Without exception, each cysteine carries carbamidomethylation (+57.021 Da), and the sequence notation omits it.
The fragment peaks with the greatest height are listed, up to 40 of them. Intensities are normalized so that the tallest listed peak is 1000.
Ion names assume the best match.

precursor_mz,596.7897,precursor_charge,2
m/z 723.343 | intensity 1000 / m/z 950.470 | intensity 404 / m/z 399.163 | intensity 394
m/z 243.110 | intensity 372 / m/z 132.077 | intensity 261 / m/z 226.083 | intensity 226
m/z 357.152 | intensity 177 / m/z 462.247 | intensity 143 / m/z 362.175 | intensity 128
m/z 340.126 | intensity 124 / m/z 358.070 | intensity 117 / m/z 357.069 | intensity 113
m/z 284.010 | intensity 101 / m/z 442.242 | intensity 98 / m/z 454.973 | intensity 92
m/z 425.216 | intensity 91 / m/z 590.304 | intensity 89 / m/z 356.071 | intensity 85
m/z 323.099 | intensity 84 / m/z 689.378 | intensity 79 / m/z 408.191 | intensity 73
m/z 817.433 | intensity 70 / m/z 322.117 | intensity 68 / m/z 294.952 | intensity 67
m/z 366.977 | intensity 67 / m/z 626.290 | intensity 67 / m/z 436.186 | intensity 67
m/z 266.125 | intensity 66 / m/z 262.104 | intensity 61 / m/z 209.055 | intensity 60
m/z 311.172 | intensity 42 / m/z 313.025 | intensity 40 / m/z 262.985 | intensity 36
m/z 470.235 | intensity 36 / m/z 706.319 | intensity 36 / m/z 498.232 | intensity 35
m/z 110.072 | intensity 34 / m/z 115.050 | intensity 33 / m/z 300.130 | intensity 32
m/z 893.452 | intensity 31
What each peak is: 262.104 -> y2 +QN[+0.9840] | 399.163 -> y3 +H | 498.232 -> y4 +V | 626.290 -> y6 +GA | 723.343 -> y7 +P | 362.175 -> y7 2+ | 893.452 -> y9 +GL | 950.470 -> y10 +G | 243.110 -> b2 +NQ | 300.130 -> b3 +G | 357.152 -> b4 +G | 470.235 -> b5 +L | 706.319 -> y7-NH3 | 226.083 -> b2-NH3 | 340.126 -> b4-NH3 | 442.242 -> a5 | 115.050 -> int GG | 266.125 -> int HQ | 462.247 -> int PGAVH | 590.304 -> int PGAVHQ | 110.072 -> imm(H)
Leading candidate: NQGGLPGAVHQN[+0.9840]
Est. probability: 60%
Alternative assignments: NQGGLPGAVHQ[+0.9840]N [35%]
Positional isomers that this scan does not fully resolve.
Protein's organism: Homo sapiens

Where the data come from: organism=Homo sapiens. Fragmentation was done with HCD.